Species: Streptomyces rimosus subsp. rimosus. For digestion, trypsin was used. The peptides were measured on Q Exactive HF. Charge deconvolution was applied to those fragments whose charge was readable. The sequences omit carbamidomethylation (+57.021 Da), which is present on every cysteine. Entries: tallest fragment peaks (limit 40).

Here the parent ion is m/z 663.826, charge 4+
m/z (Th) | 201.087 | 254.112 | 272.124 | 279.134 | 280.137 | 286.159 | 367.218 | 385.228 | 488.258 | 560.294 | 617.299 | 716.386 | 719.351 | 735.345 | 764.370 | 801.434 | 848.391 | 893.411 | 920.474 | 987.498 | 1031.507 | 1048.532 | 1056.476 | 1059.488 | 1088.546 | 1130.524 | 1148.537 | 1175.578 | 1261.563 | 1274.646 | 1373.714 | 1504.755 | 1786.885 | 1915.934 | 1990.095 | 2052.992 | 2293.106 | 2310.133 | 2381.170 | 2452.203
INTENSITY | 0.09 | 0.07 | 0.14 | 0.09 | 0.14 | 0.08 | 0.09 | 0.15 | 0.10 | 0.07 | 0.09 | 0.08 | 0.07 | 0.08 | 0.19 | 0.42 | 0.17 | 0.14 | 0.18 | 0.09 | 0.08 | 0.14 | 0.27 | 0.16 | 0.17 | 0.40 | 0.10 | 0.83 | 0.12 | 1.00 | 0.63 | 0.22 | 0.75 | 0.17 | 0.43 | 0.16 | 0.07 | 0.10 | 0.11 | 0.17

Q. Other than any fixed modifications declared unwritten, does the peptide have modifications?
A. No, nothing to report.

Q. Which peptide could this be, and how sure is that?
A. EAAASGLHEPNAMVVSTADAAGRPSSR, probability 99%

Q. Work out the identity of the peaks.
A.
201.087 → b2
254.112 → b3-H2O
272.124 → b3
719.351 → b8-H2O
801.434 → y8
848.391 → b9-H2O
987.498 → y10
1059.488 → b11-H2O
1088.546 → y11
1130.524 → b12-H2O
1148.537 → b12
1175.578 → y12
1261.563 → b13-H2O
1274.646 → y13
1373.714 → y14
1504.755 → y15
1786.885 → y18
1915.934 → y19
2052.992 → y20
2293.106 → y23-NH3
2310.133 → y23
2381.170 → y24
2452.203 → y25

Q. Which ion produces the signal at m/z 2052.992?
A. For m/z 2052.992, the assignment is y20: the last 20 residues (HEPNAMVVSTADAAGRPSSR), charge 1+.

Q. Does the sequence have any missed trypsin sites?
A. There are none.

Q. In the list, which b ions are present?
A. b2, b3 and b12.